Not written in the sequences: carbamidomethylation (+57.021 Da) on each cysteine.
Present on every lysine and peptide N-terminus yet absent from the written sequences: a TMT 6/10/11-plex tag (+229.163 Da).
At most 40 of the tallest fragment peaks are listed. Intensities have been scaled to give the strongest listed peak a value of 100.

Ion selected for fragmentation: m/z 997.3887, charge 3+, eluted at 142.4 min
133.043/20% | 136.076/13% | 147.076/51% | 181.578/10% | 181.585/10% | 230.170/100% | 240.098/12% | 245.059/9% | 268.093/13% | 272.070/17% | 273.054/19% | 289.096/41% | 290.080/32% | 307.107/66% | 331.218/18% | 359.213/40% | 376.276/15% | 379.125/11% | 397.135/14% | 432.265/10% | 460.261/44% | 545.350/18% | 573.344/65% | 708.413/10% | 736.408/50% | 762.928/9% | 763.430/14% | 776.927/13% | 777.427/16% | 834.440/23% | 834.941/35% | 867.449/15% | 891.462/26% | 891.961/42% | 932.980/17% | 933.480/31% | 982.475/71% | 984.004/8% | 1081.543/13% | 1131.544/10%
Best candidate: ETLYMDVNKDNT[Phospho]ES[Phospho]S[Phospho]EECQ, probability 0.98
Mods: phosphorylation on T12, phosphorylation on S14 and phosphorylation on S15
Elemental formula: C107[13C]8H185N26[15N]2O54P3S2
Matched intensity: 84%
Bonds covered: 12 of 18
Protein: Casein kinase II subunit beta (PF3D7_1342400, Q8IDR5)
Location: 367-385
Protein's organism: Plasmodium falciparum
Measured neutral mass: 2989.144 Da
Order not shown by the fragments: N8-K9, T12-E17
Labelled peaks:
133.043/20% immonium C(cam) | 136.076/13% immonium Y | 147.076/51% y1 | 181.578/10% ? | 181.585/10% ? | 230.170/100% tag ion | 240.098/12% ? | 245.059/9% ? | 268.093/13% ? | 272.070/17% ? | 273.054/19% ? | 289.096/41% y2-18 | 290.080/32% y2-17 | 307.107/66% y2 | 331.218/18% a1 | 359.213/40% b1 | 376.276/15% ? | 379.125/11% ? | 397.135/14% ? | 432.265/10% a2 | 460.261/44% b2 | 545.350/18% a3 | 573.344/65% b3 | 708.413/10% a4 | 736.408/50% b4 | 762.928/9% ? | 763.430/14% ? | 776.927/13% b9(2+) | 777.427/16% b9(2+)+i | 834.440/23% b10(2+) | 834.941/35% b10(2+)+i | 867.449/15% b5 | 891.462/26% b11(2+) | 891.961/42% b11(2+)+i | 932.980/17% b12-98(2+) | 933.480/31% b12-98(2+)+i | 982.475/71% b6 | 984.004/8% ? | 1081.543/13% b7 | 1131.544/10% ?

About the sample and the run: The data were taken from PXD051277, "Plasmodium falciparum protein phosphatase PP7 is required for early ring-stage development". The biological material was derived from Plasmodium falciparum 3D7. Proteins were digested with trypsin. Acquired on Orbitrap Eclipse with HCD.